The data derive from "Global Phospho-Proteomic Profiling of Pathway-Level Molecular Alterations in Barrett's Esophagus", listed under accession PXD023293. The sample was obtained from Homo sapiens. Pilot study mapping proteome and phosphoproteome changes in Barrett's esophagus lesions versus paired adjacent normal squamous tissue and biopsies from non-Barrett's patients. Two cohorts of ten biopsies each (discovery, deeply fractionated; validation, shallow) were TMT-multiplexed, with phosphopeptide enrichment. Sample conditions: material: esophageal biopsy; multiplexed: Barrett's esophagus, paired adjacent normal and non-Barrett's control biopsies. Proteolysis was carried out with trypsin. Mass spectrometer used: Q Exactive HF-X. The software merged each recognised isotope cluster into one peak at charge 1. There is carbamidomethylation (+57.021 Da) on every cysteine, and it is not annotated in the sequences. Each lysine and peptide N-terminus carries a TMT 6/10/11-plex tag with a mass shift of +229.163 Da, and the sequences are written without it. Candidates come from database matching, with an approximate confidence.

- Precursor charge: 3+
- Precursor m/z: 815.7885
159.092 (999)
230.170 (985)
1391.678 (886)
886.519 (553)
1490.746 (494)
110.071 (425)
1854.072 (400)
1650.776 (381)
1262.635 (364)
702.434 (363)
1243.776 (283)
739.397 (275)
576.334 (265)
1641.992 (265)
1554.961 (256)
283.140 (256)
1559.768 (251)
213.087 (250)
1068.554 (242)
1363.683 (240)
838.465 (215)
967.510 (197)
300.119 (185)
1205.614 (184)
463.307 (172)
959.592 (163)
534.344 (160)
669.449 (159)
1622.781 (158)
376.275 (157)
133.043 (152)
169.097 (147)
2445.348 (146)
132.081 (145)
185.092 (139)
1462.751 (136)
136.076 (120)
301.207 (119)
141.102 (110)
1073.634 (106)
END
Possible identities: {"TGKVDNIQAGELTEGIWR": 0.60}
Peak annotations:
* 959.592 = b5
* 1073.634 = b6
* 2445.348 = prec
* 159.092 = immonium W
* 230.170 = whole tag